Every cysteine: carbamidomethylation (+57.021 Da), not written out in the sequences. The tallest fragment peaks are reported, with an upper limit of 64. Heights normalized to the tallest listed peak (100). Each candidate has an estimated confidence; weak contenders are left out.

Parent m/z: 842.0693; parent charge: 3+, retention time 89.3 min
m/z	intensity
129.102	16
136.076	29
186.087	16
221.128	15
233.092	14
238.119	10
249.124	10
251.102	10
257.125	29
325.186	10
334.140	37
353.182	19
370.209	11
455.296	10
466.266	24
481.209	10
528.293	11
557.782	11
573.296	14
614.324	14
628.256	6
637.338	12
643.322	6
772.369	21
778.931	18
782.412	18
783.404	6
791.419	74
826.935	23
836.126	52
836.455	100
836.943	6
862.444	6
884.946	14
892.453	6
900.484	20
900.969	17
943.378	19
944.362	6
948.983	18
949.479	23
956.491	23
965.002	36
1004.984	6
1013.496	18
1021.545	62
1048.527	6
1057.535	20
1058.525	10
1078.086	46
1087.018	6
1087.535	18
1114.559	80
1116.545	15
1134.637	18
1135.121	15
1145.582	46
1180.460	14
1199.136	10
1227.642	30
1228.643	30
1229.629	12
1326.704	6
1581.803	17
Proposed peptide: YSTFEEDAPGTVIGTLAEDLHMK (0.99)
Monoisotopic mass: 2523.1839 Da; Share of listed intensity explained: 48%; Cleavages seen: 14 of 22; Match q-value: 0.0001; Species: Rattus norvegicus; Precursor neutral mass: 2523.186 Da; Stretches of unproven order: Y1-S2, E6-D7, P9-T11, L16-A17, L20-K23
Peak assignments:
129.102	16	y1-18
136.076	29	imm(Y)
186.087	16	n/a
221.128	15	TF-28 internal
233.092	14	b2-18
238.119	10	n/a
249.124	10	TF internal
251.102	10	b2
257.125	29	n/a
325.186	10	n/a
334.140	37	b3-18
353.182	19	n/a
370.209	11	n/a
455.296	10	n/a
466.266	24	n/a
481.209	10	b4-18
528.293	11	y4
557.782	11	y10^2
573.296	14	n/a
614.324	14	y11^2
628.256	6	b5
637.338	12	n/a
643.322	6	y5
772.369	21	y6
778.931	18	n/a
782.412	18	y15-18^2
783.404	6	n/a
791.419	74	y15^2
826.935	23	y16^2
836.126	52	n/a
836.455	100	n/a
836.943	6	n/a
862.444	6	n/a
884.946	14	n/a
892.453	6	n/a
900.484	20	n/a
900.969	17	n/a
943.378	19	b8
944.362	6	n/a
948.983	18	y18^2
949.479	23	y18^2 isotope
956.491	23	y8
965.002	36	n/a
1004.984	6	y19-17^2
1013.496	18	y19^2
1021.545	62	n/a
1048.527	6	n/a
1057.535	20	y9
1058.525	10	n/a
1078.086	46	n/a
1087.018	6	y20^2
1087.535	18	n/a
1114.559	80	y10
1116.545	15	n/a
1134.637	18	n/a
1135.121	15	n/a
1145.582	46	n/a
1180.460	14	b11-18
1199.136	10	n/a
1227.642	30	y11
1228.643	30	y11 isotope
1229.629	12	n/a
1326.704	6	y12
1581.803	17	y15
Another precursor seems to contribute: QGALLLEQDGIIKPWMGGEISLR/3 at m/z 842.12, with b2 186.087, b3 257.125, b4 370.209, y8 862.444, y9 1048.527, y10 1145.582

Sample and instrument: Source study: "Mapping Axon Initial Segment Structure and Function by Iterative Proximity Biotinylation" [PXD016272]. Sample origin: Rattus norvegicus. Experimental condition: strain: Sprague-Dawley; material: primary hippocampal neurons; extract: streptavidin pull-down of biotinylated proteins. The digesting enzyme was trypsin. Fragmentation = HCD.